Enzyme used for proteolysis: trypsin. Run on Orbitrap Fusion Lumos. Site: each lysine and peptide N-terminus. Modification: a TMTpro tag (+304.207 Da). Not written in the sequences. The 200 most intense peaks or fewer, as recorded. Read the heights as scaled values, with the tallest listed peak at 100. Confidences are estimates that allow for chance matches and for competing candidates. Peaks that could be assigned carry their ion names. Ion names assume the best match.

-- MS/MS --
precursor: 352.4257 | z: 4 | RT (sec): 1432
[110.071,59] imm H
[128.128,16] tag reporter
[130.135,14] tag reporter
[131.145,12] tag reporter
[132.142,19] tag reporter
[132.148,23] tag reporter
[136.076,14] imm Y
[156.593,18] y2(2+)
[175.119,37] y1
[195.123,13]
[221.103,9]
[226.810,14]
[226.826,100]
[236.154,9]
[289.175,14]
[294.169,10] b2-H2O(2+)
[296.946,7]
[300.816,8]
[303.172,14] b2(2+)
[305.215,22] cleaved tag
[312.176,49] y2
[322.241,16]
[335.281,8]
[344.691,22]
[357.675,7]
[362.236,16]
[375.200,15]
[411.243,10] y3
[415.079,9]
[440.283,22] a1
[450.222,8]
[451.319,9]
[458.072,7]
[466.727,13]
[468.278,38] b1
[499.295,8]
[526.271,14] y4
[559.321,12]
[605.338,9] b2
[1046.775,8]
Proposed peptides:
1. YHM[Oxidation]EDVHR, 0.99
PTMs: oxidation on M3 | Chemical formula: C54[13C]7H92N16[15N]2O18S | Monoisotopic mass: 1405.6733 Da | Matched intensity: 55% | Cleavages seen: 6 of 7 | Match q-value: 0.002 | Measured neutral mass: 1405.674 Da | Residues whose order the peaks leave open: M3-E4